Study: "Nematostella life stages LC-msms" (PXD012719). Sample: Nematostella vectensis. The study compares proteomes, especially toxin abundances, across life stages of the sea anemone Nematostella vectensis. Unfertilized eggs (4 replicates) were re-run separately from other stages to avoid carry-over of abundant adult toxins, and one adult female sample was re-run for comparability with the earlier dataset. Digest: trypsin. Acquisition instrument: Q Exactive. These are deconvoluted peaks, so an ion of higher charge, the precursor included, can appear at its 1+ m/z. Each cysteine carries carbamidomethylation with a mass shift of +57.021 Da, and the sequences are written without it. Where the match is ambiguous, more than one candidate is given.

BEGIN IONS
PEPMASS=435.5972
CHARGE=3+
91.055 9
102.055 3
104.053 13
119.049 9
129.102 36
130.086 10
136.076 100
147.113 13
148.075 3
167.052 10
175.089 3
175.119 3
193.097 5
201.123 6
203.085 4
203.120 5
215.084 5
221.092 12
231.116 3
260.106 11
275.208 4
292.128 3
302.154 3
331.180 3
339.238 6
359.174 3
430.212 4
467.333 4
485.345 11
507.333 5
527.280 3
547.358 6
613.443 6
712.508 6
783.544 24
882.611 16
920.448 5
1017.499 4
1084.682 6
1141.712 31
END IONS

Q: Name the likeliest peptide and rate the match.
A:
- YGAMVAVKPIKK (prob. 0.99)

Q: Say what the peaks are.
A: 136.076 is Y immonium, 129.102 is y(1)-H2O, 1141.712 is y(11), 783.544 is y(7), 882.611 is y(8), 104.053 is M immonium, 147.113 is y(1), 221.092 is b(2), 485.345 is y(4), 260.106 is GAM internal, 130.086 is y(1)-NH3, 712.508 is y(6), 339.238 is KPI internal, 613.443 is y(5), 1084.682 is y(10), 203.120 is MV-CO internal, 507.333 is y(9)++, 193.097 is a(2), 275.208 is y(2), 203.085 is AM internal, 467.333 is y(4)-H2O, 292.128 is b(3), 175.089 is AM-CO internal, 231.116 is MV internal, 359.174 is GAMV internal, 302.154 is AMV internal